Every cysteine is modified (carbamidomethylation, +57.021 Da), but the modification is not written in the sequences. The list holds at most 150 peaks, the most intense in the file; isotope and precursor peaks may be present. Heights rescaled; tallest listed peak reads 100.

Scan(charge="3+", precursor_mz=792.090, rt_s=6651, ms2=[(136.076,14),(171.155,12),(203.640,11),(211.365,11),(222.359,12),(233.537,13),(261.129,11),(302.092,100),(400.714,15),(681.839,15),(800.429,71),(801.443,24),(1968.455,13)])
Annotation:
ion	m/z
y8	800.429
y8²⁺	400.714
immonium Y	136.076
Candidate: YPM(ox)LLIDRVDELVPGESAIAR isolated at M+1 60%
Neutral mass: 2373.248 Da (M+1 peak)

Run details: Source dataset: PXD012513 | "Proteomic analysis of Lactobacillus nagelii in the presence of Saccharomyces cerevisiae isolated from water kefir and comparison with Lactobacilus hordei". Recorded for this sample: organism: Liquorilactobacillus hordei; strain: TMW 1.1822; material: whole culture cells; treatment: none (single culture); time: 10 hour; medium: water kefir medium. Proteins were cut into peptides with trypsin. Instrument and fragmentation method: Q Exactive HF, HCD.